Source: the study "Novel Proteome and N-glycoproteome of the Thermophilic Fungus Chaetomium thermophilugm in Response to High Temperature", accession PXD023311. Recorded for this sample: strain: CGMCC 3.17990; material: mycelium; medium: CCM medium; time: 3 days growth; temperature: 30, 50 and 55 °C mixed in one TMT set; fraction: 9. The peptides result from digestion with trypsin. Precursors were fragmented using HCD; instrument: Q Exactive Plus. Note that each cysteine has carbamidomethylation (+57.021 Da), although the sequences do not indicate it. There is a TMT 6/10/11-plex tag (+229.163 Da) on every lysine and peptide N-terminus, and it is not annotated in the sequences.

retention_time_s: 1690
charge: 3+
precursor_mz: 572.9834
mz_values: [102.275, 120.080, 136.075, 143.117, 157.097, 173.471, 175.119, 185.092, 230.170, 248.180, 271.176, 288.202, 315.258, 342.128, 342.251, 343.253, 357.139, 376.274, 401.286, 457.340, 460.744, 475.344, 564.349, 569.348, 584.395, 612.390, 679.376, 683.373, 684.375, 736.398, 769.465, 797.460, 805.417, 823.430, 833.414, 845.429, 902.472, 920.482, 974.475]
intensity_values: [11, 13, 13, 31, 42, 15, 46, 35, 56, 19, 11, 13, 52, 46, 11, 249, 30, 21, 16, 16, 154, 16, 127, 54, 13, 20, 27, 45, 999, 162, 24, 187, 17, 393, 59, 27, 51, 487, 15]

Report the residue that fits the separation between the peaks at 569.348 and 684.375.
The two peaks differ by 115.027; this matches aspartate (D), residue mass 115.027.

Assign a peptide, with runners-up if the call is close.
IPEDIPSGDYLLR (0.99)

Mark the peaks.
imm(Y) at 136.075; internal-PS-CO at 157.097; y1 at 175.119; internal-PS at 185.092; tag ion at 230.170; y2-NH3 at 271.176; y2 at 288.202; a1 at 315.258; internal-PED at 342.128; b1 at 343.253; internal-PSGD at 357.139; y3 at 401.286; y8++ at 460.744; y4 at 564.349; b3 at 569.348; y5 at 679.376; b4 at 684.375; y6 at 736.398; a5 at 769.465; b5 at 797.460; y7-H2O at 805.417; y7 at 823.430; y8-H2O at 902.472; y8 at 920.482

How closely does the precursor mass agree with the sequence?
Calculated m/z: 572.9838; error: -0.8 ppm.

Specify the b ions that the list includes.
b1, b3, b4 and b5.